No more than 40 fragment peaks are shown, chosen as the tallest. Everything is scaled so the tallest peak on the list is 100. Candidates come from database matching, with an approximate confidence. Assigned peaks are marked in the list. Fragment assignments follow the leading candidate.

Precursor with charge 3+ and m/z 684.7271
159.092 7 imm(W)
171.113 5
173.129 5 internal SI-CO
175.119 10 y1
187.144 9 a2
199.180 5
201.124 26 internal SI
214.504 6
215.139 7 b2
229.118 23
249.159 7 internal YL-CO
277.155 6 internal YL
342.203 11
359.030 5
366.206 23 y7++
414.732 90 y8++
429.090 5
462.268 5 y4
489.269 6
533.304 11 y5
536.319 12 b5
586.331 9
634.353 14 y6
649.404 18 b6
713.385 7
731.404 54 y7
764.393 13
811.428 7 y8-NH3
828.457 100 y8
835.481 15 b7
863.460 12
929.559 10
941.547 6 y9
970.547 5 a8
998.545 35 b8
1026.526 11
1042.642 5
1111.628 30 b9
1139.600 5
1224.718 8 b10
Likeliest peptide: TLAIHLWYLLPPTASISR - 0.99
Mods: none
Calculated mass: 2051.1568 Da
Mass error: +1.3 ppm
Explained intensity: 79%
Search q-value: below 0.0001
Species: Mus musculus
Observed mass: 2051.159 Da
Residues whose order the peaks leave open: T1-L2, A3-H5, S15-S17

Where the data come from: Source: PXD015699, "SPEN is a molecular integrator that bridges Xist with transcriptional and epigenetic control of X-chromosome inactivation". In terms of species, the sample is from Mus musculus. The sample: material: nuclear extract; extract: GFP-trap immunoprecipitate. Proteolytic enzyme: trypsin. Instrument and fragmentation method: Q Exactive HF-X, HCD.